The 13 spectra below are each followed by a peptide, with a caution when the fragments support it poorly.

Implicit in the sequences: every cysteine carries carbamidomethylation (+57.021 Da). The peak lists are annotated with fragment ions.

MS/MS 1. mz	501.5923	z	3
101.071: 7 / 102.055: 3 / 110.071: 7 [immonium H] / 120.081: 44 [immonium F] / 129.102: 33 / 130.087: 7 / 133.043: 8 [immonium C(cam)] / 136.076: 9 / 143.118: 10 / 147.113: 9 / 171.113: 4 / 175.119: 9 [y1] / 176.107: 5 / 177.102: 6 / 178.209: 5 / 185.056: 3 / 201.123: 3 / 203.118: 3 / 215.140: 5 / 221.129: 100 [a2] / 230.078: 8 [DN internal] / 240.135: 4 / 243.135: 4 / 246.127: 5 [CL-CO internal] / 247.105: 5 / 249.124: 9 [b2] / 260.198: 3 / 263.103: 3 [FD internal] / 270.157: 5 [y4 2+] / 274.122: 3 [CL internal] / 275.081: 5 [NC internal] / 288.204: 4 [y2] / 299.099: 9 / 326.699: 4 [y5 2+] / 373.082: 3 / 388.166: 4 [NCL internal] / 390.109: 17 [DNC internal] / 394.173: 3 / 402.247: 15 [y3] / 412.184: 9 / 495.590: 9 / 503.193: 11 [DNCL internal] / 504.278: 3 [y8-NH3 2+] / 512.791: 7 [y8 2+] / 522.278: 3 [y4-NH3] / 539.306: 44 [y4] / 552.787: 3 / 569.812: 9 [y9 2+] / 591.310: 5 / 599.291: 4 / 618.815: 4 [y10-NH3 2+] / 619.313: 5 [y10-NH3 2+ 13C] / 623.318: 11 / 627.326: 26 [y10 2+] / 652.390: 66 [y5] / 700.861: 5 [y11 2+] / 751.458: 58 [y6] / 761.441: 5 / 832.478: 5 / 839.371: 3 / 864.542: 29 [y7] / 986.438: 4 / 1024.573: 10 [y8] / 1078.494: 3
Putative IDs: {"TFDNCLVLHNIR picked at isotope +1": "99%"}
Measured neutral mass: 1501.755 Da (M+1 peak)

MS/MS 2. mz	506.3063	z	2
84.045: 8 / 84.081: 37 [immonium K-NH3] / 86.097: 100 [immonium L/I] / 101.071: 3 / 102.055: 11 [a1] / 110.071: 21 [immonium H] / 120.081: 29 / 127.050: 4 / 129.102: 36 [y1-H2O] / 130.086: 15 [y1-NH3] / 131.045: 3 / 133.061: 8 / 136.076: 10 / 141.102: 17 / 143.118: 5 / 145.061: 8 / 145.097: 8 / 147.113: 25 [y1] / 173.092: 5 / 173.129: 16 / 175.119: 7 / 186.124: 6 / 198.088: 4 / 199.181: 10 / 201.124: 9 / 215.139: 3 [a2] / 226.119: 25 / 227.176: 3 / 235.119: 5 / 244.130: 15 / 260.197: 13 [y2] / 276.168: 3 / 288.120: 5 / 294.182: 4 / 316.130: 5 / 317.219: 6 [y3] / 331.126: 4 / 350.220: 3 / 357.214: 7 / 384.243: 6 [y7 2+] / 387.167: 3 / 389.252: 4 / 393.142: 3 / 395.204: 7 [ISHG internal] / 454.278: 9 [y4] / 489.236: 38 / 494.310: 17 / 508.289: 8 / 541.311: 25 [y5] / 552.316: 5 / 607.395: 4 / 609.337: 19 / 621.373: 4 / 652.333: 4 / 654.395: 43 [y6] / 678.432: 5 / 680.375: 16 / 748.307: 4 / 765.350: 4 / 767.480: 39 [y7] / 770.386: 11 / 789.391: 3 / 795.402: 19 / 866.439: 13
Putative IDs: {"[+42.0106]-SIIISHGIK picked at isotope +2": "90%"}
Measured neutral mass: 1010.598 Da (M+2 peak)

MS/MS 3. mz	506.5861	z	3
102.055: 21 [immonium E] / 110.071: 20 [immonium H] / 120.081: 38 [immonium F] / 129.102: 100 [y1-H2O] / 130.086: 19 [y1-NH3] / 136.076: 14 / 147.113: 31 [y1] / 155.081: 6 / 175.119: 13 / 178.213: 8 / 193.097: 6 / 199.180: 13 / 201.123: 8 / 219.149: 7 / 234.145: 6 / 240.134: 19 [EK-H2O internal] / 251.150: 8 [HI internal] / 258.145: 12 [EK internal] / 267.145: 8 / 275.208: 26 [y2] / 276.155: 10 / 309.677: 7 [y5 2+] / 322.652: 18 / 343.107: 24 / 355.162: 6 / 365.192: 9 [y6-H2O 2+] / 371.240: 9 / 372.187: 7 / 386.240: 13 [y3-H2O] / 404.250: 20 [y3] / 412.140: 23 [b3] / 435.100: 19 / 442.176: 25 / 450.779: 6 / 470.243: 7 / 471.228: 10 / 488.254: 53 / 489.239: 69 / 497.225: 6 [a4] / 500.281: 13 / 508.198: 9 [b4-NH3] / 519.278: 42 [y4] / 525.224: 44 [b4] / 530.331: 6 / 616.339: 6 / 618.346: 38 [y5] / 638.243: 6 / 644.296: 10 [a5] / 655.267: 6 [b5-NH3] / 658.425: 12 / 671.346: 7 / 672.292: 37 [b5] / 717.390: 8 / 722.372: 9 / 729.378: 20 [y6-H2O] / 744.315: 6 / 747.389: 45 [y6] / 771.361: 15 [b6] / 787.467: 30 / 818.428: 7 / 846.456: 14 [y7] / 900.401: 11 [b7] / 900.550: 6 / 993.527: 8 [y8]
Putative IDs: {"NCHIFVEVDEKK": "99%"}
Mass error: +1.4 ppm
Measured neutral mass: 1516.736 Da

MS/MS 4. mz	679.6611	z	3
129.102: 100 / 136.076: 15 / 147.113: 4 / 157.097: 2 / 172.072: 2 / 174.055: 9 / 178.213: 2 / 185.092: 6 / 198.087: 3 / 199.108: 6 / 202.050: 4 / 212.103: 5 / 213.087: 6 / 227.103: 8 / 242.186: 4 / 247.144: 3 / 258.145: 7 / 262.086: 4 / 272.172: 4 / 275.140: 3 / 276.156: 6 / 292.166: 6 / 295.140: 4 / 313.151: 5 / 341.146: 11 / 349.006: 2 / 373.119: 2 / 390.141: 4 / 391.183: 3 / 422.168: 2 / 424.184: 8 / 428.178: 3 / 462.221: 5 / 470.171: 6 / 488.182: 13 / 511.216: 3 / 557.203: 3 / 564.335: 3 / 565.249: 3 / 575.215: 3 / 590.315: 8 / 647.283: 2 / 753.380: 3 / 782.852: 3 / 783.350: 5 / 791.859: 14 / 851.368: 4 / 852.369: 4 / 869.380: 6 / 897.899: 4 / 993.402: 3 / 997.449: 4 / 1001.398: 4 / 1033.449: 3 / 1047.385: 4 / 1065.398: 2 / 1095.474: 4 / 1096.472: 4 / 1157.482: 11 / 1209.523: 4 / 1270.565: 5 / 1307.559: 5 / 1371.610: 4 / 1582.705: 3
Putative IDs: unknown
Measured neutral mass: 2035.961 Da

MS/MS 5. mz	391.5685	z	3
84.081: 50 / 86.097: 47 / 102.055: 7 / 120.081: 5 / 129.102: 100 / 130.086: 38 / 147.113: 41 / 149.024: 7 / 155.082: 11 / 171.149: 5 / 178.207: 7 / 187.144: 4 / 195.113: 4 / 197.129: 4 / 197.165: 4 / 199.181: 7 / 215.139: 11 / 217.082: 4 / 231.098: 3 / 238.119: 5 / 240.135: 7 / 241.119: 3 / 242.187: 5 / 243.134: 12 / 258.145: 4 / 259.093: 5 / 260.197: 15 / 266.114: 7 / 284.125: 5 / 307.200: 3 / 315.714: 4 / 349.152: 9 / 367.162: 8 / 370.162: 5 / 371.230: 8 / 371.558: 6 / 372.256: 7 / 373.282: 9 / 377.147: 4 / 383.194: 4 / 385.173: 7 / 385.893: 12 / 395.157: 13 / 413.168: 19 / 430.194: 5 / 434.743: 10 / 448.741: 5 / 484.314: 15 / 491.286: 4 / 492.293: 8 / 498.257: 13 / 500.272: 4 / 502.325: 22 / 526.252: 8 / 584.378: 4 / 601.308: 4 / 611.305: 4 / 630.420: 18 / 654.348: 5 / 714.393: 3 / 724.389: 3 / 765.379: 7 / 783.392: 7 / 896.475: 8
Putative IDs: unknown
Measured neutral mass: 1171.684 Da

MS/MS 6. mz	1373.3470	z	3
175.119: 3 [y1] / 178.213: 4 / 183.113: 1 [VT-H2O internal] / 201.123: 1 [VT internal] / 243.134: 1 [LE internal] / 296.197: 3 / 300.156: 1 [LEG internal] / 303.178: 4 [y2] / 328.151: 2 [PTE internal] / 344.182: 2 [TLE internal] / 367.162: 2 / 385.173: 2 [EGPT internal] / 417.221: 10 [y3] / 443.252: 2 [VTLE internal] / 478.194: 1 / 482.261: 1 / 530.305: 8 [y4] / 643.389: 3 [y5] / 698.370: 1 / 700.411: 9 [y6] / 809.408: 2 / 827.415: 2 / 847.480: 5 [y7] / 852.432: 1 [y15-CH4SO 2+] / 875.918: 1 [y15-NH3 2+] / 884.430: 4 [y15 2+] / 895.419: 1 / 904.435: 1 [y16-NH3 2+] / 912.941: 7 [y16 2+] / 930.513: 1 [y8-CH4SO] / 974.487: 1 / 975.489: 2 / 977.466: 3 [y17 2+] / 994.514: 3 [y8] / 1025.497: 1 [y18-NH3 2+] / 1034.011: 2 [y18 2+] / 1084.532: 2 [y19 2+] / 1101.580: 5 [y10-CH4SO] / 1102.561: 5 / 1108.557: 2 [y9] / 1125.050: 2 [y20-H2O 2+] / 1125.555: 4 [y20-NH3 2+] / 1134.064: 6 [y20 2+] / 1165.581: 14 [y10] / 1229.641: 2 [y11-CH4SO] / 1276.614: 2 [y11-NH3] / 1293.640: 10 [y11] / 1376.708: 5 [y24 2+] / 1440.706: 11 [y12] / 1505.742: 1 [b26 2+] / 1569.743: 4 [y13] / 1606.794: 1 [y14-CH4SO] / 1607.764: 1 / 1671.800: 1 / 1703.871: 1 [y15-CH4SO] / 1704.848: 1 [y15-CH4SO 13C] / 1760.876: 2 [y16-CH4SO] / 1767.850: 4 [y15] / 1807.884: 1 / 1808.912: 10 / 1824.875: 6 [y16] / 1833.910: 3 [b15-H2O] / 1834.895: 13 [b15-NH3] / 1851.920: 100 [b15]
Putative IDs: {"[+42.0106]-AY[+79.9663]EKAKPTILEPIM[+15.9949]KVTLEGPTEFQGNM[+15.9949]FGLLNQR": "70%", "[+42.0106]-AYEKAKPT[+79.9663]ILEPIM[+15.9949]KVTLEGPTEFQGNM[+15.9949]FGLLNQR": "25%"}
Measured neutral mass: 4117.019 Da

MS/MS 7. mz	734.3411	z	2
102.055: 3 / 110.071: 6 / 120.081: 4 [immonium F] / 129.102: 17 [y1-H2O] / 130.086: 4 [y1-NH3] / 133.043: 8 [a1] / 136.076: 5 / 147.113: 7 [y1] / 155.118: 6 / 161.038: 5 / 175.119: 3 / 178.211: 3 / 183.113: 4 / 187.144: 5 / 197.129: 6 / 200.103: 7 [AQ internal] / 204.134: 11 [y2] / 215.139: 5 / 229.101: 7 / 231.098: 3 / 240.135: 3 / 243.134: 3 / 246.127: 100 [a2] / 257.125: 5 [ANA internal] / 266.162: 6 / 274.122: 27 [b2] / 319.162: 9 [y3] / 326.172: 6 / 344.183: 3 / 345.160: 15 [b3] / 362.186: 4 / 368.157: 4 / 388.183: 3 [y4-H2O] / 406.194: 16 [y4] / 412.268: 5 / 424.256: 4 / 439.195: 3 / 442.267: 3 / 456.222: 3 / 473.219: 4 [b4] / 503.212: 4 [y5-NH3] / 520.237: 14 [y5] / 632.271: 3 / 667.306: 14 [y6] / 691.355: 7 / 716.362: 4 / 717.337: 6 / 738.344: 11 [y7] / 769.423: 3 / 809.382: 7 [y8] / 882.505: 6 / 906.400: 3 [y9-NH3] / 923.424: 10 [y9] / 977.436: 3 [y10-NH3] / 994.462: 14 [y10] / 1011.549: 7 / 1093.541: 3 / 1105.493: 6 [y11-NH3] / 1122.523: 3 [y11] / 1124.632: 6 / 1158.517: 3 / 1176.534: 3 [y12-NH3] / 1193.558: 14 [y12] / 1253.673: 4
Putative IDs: {"CIAQANAAFNSN[+0.9840]GK picked at isotope +1": "99%"}
Measured neutral mass: 1466.668 Da (M+1 peak)

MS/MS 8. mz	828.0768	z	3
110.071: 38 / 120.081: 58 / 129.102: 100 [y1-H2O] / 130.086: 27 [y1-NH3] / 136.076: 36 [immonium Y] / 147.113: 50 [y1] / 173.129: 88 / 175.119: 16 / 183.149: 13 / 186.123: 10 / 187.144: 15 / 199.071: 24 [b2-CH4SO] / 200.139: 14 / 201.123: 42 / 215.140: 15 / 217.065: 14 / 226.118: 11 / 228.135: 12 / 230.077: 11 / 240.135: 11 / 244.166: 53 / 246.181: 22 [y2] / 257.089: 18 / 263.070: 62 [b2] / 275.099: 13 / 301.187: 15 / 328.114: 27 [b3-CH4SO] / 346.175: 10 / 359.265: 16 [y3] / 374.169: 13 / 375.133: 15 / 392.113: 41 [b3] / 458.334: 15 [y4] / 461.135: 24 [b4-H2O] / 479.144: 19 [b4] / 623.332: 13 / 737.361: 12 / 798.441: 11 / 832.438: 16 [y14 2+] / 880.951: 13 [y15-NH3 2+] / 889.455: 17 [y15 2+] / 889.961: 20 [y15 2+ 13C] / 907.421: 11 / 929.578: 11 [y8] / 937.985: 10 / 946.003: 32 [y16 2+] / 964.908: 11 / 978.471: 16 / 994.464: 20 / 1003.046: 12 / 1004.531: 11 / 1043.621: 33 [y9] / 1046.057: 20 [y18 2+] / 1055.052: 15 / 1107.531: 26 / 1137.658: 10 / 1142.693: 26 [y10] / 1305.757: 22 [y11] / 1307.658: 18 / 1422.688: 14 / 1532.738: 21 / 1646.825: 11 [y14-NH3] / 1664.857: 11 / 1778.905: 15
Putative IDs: {"M[+15.9949]DESILNNDEYVNTVRDVLVK": "99%"}
Mass error: +1.1 ppm
Measured neutral mass: 2481.209 Da

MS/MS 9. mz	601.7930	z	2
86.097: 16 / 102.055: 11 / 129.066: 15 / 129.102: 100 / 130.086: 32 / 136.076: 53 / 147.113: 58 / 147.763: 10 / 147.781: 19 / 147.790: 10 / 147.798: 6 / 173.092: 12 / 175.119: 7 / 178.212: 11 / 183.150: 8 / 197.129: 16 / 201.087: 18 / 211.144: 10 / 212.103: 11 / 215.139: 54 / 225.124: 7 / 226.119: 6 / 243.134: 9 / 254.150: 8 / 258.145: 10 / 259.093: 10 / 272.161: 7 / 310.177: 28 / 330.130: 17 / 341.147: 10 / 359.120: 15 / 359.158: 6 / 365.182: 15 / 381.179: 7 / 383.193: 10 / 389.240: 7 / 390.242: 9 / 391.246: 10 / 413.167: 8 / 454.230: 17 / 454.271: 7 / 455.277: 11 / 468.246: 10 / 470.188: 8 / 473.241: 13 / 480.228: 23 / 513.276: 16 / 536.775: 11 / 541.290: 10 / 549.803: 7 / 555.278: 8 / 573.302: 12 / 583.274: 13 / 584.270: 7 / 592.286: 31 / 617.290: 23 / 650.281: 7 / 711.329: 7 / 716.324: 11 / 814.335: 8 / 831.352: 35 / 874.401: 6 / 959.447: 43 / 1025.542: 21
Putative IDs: unknown
Measured neutral mass: 1201.571 Da

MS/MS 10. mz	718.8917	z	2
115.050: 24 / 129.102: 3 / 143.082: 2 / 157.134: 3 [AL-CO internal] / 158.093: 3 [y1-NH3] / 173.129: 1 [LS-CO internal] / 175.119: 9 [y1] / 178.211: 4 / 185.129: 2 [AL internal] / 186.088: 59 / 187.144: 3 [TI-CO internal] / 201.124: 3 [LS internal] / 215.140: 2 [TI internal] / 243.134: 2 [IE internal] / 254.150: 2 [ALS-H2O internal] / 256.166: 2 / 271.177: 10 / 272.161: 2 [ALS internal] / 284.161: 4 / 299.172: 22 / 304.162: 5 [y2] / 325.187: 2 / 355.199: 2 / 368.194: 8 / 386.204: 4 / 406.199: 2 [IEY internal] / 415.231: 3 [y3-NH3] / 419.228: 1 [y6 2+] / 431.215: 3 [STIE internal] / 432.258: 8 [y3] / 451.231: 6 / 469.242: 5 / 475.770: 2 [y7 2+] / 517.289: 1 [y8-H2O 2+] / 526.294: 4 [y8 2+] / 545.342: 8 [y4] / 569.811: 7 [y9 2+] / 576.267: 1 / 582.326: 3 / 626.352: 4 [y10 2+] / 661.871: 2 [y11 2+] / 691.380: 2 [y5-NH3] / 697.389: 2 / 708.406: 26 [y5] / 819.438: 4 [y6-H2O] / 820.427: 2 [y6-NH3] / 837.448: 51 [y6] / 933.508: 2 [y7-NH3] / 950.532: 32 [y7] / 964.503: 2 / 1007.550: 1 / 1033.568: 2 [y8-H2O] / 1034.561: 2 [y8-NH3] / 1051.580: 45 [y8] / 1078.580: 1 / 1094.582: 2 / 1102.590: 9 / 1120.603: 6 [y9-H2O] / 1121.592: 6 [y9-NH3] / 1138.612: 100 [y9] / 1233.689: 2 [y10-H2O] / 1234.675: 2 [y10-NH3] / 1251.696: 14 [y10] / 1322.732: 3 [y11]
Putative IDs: {"[+42.0106]-AALSTIEYLKER picked at isotope +1": "99%"}
Measured neutral mass: 1435.769 Da (M+1 peak)

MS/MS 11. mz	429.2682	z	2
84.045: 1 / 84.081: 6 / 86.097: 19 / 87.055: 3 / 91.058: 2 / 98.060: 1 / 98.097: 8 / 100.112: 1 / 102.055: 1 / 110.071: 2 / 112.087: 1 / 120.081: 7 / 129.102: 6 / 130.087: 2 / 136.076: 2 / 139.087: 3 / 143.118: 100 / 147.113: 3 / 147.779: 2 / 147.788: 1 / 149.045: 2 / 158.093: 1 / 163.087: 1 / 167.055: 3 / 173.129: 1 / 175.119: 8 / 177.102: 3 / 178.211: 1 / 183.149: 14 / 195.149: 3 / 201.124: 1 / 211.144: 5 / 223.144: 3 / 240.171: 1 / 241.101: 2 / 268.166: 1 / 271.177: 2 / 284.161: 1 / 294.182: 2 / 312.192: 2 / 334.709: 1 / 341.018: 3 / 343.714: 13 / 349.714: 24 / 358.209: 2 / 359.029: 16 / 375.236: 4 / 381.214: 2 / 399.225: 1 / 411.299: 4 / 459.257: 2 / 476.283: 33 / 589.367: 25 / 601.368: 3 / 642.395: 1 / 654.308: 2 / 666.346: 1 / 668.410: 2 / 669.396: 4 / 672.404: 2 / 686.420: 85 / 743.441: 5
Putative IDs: unassigned
Measured neutral mass: 856.522 Da

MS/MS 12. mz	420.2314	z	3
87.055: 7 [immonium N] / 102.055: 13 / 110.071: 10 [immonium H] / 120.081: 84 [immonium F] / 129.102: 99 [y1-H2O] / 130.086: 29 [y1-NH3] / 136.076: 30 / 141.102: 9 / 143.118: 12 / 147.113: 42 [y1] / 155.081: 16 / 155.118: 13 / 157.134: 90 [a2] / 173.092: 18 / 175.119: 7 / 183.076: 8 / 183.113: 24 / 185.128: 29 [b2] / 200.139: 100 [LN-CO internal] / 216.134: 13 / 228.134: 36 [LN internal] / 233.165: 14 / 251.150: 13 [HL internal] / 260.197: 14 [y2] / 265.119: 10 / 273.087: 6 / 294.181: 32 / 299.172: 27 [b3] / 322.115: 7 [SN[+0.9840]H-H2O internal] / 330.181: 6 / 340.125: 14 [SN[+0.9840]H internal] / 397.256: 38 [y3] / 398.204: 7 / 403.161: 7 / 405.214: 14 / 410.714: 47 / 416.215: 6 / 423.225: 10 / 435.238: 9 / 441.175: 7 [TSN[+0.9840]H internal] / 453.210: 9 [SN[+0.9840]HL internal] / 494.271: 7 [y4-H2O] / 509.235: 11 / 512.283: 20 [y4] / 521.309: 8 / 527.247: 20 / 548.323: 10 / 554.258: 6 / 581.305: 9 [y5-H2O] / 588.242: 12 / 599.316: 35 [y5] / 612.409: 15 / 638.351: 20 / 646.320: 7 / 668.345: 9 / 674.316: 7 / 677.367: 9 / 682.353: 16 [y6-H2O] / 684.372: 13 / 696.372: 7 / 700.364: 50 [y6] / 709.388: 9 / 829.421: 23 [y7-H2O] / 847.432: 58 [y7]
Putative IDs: {"ALNIFTSN[+0.9840]HLK": "99%"}
Mass error: +0.5 ppm
Measured neutral mass: 1257.672 Da

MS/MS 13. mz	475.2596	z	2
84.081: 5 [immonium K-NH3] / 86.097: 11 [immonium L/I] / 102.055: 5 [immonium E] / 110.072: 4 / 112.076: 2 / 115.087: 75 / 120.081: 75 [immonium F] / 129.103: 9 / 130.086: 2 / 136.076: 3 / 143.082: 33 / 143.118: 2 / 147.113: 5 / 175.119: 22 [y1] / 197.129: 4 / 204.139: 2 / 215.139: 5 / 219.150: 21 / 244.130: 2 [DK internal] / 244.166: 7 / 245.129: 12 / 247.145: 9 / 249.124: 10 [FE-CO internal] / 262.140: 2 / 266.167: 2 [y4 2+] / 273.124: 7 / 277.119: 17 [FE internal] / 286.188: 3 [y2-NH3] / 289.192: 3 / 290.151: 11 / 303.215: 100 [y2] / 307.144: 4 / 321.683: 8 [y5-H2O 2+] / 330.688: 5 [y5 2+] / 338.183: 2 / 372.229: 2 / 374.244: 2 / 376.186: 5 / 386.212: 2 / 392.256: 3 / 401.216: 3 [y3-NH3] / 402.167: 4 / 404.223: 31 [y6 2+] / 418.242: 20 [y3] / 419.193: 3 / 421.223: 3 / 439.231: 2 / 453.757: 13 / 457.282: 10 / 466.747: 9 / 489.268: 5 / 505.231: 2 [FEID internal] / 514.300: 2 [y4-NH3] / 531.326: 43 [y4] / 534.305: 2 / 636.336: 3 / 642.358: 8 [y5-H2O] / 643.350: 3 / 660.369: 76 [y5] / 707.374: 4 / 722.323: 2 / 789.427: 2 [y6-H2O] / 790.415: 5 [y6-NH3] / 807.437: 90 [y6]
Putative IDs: {"[+42.0106]-VFEIDKR picked at isotope +1": "90%"}
Measured neutral mass: 948.505 Da (M+1 peak)

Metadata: The sample derives from Borreliella burgdorferi. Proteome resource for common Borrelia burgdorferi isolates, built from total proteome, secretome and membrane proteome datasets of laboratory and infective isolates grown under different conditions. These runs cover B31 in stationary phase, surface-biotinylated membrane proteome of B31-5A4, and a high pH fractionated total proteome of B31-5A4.